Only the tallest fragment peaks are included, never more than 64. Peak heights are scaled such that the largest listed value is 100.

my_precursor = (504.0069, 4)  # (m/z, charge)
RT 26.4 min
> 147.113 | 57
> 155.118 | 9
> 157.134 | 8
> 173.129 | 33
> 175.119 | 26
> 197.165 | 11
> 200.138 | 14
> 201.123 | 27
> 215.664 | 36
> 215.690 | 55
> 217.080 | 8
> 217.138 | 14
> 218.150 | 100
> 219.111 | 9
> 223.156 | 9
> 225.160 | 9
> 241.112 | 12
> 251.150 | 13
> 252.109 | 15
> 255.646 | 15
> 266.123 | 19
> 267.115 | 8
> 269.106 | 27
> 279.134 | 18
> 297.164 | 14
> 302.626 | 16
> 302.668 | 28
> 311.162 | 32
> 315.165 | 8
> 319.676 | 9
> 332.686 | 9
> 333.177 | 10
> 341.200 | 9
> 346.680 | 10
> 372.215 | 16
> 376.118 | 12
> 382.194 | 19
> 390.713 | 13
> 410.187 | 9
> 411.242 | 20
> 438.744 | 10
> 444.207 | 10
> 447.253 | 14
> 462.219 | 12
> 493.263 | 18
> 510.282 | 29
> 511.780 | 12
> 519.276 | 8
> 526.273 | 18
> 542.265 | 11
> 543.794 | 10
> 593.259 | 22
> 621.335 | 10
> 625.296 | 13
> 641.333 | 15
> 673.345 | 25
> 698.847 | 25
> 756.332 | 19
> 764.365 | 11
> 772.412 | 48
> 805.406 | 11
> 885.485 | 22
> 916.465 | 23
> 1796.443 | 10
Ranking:
1. KLMHQAALLNHYMEDAK 0.99
PTMs: none; Elemental formula: C88H141N25O25S2; Theoretical neutral mass: 2011.9972 Da; Precursor mass error: +0.6 ppm; Cleavages seen: 9 of 16; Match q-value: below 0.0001; Taxon: Echinococcus multilocularis
Peak annotations: 147.11 y1; 200.14 y2-H2O; 201.12 y2-NH3; 218.15 y2; 225.16 b2-NH3; 255.65 b4^2+; 311.16 b5-NH3^2+; 315.17 y3-H2O; 319.68 b5^2+; 333.18 y3; 346.68 b6-NH3^2+; 376.12 int MED; 382.19 int LMH; 390.71 b7^2+; 438.74 b8-NH3^2+; 444.21 y4-H2O; 447.25 b8^2+; 462.22 y4; 493.26 b4-NH3; 510.28 b4; 593.26 y5

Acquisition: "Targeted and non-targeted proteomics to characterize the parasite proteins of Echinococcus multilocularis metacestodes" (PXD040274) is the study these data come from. The sample material stems from Echinococcus multilocularis. Sample details: material: metacestode vesicle tissue; method: nanoLC C18, Q Exactive, data-dependent label-free. Peptides were produced with trypsin as the protease. Fragmented using HCD.